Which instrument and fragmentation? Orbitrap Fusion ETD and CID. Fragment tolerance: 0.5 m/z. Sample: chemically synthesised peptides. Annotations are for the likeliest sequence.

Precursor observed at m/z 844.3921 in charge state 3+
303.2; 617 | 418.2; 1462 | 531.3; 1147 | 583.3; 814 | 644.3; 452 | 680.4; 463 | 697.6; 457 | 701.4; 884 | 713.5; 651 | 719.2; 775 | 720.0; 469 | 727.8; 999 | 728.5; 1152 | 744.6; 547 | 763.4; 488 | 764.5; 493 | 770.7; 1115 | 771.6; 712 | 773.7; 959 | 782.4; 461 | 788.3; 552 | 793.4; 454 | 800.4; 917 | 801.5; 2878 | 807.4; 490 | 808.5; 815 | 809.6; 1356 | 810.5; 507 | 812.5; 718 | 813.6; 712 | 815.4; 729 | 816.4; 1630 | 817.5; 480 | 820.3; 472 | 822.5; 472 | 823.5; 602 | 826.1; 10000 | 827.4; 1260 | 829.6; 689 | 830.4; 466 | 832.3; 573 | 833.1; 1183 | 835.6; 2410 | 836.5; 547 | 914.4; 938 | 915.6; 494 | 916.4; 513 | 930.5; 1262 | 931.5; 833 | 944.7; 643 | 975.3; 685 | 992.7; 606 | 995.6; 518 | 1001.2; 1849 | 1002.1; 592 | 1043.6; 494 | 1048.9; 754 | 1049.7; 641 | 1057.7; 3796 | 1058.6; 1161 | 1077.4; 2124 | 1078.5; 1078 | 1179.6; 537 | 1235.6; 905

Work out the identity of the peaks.
303.2 y2, 418.2 y3, 531.3 y4, 583.3 b5, 680.4 b6, 701.4 y6, 727.8 y13++, 800.4 y14-H2O++, 801.5 b14++, 809.6 y14++, 815.4 y7, 914.4 b8, 930.5 y8, 931.5 y8 isotope, 1001.2 b18++, 1043.6 y9, 1057.7 b19++, 1077.4 b9, 1078.5 b9 isotope

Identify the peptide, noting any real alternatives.
HGEQMPSFYPAENLDNGLIDQR (firm)